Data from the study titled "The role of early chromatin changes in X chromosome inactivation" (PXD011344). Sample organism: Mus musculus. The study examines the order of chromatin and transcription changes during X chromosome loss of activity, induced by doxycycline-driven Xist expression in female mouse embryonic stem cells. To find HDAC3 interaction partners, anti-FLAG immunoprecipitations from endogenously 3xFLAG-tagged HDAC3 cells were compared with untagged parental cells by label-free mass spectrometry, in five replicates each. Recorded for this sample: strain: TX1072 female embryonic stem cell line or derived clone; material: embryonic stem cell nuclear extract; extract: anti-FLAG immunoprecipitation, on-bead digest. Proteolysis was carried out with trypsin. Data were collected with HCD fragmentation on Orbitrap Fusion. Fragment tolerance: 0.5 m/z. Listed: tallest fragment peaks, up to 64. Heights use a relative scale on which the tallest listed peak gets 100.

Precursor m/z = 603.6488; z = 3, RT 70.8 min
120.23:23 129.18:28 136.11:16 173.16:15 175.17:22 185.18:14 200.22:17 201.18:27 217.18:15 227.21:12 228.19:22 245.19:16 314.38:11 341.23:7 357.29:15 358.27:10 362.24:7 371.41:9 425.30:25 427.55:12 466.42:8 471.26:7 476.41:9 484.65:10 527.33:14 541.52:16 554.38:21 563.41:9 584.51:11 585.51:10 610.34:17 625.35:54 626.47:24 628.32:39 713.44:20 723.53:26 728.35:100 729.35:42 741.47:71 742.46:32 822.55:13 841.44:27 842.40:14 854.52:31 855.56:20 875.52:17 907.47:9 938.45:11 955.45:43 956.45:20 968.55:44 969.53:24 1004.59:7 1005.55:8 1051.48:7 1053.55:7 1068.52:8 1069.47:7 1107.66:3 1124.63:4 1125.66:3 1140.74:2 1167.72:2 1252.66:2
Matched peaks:
* 175.17 = y1
* 425.30 = y3
* 554.38 = y4
* 625.35 = y5
* 728.35 = y6
* 841.44 = y7
* 955.45 = y8
* 1068.52 = y9
* 527.33 = b4
* 741.47 = b6
* 371.41 = b6(2+)
* 854.52 = b7
* 968.55 = b8
* 541.52 = b9(2+)
* 245.19 = y2-NH3
* 938.45 = y8-NH3
* 1051.48 = y9-NH3
* 610.34 = b5-H2O
* 723.53 = b6-H2O
* 1167.72 = b10-NH3
* 713.44 = a6
* 628.32 = b5 or b11(2+)
* 136.11 = Y immonium
* 626.47 = y5 iso1
* 729.35 = y6 iso1
* 742.46 = b6 iso1
* 842.40 = y7 iso1
* 855.56 = b7 iso1
* 956.45 = y8 iso1
* 969.53 = b8 iso1
* 1069.47 = y9 iso1
Best match: QRLETILNLCAEYSR, very high, 98%
Modifications: none | Formula: C77H129N23O25S | Calculated monoisotopic mass: 1807.9251 Da | Error: -0.3 ppm | Observed mass: 1807.925 Da | Order taken from the database: Q1-E4, T5-I6, Y13-S14